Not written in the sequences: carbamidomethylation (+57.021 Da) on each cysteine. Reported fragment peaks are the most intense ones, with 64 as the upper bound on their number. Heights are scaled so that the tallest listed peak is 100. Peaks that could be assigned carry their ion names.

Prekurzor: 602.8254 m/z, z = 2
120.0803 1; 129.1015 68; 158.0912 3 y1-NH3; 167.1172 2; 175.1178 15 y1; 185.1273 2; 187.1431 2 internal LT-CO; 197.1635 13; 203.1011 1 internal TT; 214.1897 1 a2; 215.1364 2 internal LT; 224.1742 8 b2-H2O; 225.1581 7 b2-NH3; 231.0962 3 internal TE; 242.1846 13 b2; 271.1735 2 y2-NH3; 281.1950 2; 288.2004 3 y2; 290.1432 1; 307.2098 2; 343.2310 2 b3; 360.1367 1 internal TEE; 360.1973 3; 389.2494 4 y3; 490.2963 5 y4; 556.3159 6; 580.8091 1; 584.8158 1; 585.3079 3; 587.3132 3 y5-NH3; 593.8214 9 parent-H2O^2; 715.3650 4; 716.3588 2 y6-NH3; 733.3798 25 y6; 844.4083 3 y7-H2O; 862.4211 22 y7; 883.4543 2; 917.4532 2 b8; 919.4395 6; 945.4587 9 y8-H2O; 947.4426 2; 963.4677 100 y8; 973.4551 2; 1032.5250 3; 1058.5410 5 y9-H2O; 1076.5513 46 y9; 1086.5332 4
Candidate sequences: {"KLTEENTTLR": 0.99}
Mods: none | Elemental formula: C50H89N15O19 | Monoisotopic mass: 1203.6459 Da | Precursor mass error: -8.0 ppm | Source protein: Retrotransposon-derived protein PEG10 (PEG10, Q86TG7) | Taxon: Homo sapiens | Order taken from the database: E5-N6

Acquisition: The sample was prepared from Homo sapiens. Peptide fragmentation: HCD.